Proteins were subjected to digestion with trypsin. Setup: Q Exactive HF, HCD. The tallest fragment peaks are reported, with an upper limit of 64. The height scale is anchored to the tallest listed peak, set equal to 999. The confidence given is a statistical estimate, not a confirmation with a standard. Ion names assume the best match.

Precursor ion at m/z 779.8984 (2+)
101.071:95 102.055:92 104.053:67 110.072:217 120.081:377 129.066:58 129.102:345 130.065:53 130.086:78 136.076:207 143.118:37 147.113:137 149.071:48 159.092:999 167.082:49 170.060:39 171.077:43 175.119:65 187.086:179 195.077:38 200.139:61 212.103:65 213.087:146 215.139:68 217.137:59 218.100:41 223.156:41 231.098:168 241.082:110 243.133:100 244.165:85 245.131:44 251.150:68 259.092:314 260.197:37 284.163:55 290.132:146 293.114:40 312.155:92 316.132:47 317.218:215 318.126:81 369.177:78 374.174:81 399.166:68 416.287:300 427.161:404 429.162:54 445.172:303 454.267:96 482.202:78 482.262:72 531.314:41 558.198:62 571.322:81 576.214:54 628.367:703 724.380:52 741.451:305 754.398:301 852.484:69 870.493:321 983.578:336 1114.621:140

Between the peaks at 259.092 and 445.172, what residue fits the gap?
A residue mass of 186.079, that of tryptophan (W), matches the observed gap of 186.080.

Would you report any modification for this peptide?
No, none to report.

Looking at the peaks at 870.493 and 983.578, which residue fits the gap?
A difference of 113.085 is observed; it matches leucine or isoleucine (L/I), residue mass 113.084.

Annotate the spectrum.
| m/z | ion |
|---|---|
| 147.113 | y1 |
| 260.197 | y2 |
| 317.218 | y3 |
| 416.287 | y4 |
| 531.314 | y5 |
| 628.367 | y6 |
| 741.451 | y7 |
| 870.493 | y8 |
| 983.578 | y9 |
| 1114.621 | y10 |
| 259.092 | b2 |
| 445.172 | b3 |
| 576.214 | b4 |
| 129.102 | y1-H2O |
| 130.086 | y1-NH3 |
| 852.484 | y8-H2O |
| 241.082 | b2-H2O |
| 427.161 | b3-H2O |
| 558.198 | b4-H2O |
| 102.055 | a1 |
| 231.098 | a2 |
| 213.087 | internal-PD |
| 215.139 | internal-LE-CO |
| 217.137 | internal-ML-CO |
| 243.133 | internal-LE |
| 245.131 | internal-ML |
| 290.132 | internal-WM-CO |
| 312.155 | internal-PDV |
| 316.132 | internal-EW |
| 318.126 | internal-WM |
| 369.177 | internal-PDVG |
| 374.174 | internal-MLE |
| 482.262 | internal-PDVGL |
| 104.053 | imm M |
| 159.092 | imm W |

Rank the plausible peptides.
EEWMLELPDVGLK
Estimated confidence: almost certain